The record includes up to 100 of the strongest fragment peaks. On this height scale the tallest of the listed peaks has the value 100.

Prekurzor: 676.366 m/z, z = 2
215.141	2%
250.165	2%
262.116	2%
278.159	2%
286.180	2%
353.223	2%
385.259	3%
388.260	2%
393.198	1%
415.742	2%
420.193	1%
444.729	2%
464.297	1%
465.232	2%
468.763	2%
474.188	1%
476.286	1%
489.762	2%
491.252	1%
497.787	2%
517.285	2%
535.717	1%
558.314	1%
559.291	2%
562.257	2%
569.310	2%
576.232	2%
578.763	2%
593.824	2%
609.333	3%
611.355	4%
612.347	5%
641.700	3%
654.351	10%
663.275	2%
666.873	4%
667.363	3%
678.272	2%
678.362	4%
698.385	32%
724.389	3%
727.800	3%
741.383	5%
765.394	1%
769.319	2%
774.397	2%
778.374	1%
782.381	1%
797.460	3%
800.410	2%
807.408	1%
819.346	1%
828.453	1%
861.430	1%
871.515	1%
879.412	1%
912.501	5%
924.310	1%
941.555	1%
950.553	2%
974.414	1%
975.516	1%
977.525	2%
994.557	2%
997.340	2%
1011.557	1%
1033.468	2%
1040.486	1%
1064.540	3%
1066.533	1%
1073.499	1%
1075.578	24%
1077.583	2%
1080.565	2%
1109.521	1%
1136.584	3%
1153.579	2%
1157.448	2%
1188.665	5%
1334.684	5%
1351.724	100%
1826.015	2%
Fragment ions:
- 385.259: y(3)
- 611.355: y(5)
- 698.385: y(6)
- 1075.578: y(8)
- 1188.665: y(9)
- 654.351: b(4)
- 741.383: b(5)
- 1080.565: b(8)
- 667.363: precursor-18^2
- 1351.724: precursor
- 465.232: int(YK[hydroxyisobutyryl]S)
Best hit: YIYK[hydroxyisobutyryl]SPELPR, probable
PTMs: hydroxyisobutyrylation on K4
Intensity explained: 58%
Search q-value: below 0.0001
Protein match: Lysophosphatidylserine lipase ABHD12 (Abhd12, Q99LR1)
Protein's organism: Mus musculus
Measured neutral mass: 1350.717 Da
Residues the ladder does not order: Y3-K4, P6-E7, P9-R10

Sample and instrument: Taxon: Mus musculus. Proteolysis: trypsin. The peptides were measured on timsTOF Pro. Peaks come from MaxQuant's processed lists, in which most multiply charged fragments are given as 1+.